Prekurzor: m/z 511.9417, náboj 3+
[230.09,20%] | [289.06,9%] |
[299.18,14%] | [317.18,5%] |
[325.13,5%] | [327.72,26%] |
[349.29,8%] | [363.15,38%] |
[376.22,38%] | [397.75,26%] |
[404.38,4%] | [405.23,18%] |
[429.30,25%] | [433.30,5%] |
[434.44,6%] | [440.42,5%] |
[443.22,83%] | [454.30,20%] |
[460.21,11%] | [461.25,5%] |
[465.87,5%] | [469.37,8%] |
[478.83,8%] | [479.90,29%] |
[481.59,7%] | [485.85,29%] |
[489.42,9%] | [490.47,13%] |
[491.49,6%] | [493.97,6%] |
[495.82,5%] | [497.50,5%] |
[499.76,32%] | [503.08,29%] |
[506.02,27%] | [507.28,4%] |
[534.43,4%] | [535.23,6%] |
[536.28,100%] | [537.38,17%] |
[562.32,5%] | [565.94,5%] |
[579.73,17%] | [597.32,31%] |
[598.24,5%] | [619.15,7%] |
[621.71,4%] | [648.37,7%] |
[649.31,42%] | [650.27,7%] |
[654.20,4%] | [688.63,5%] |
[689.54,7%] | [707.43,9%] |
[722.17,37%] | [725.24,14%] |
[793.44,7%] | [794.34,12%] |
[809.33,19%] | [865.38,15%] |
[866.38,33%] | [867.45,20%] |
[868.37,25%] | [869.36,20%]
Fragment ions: 376.22 [y1], 536.28 [y2], 649.31 [y3], 325.13 [y3++], 809.33 [y4], 405.23 [y4++], 469.37 [y6++], 460.21 [b2], 597.32 [b3], 299.18 [b3++], 327.72 [b4++], 725.24 [b5], 363.15 [b5++], 443.22 [b6++], 499.76 [b7++], 579.73 [b8++], 506.02 [precursor-H2O+++], 537.38 [y2 13C], 598.24 [b3 13C], 650.27 [y3 13C]
Ranked matches:
1. (+229.16)-MVHGAC(+57.02)IC(+57.02)K(+229.16) - secure
Modified residues: a TMT 6/10/11-plex tag on the N-terminus, carbamidomethylation on C6, carbamidomethylation on C8 and a TMT 6/10/11-plex tag on K9 | Intensity explained: 51% | Bond coverage: 7 of 8 | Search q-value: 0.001 | Source protein: Laminin subunit beta-2 (LAMB2, P55268) | Position in protein: 305-313 | Cleavage: one end was not made by the enzyme | Order not shown by the fragments: M1-V2

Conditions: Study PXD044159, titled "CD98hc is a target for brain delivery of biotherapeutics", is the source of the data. Biological source: Homo sapiens. Proteins were proteolysed with trypsin. The measurements used Orbitrap Fusion as the mass spectrometer and CID for fragmentation. The fragment scans are low resolution (about ±0.5 m/z).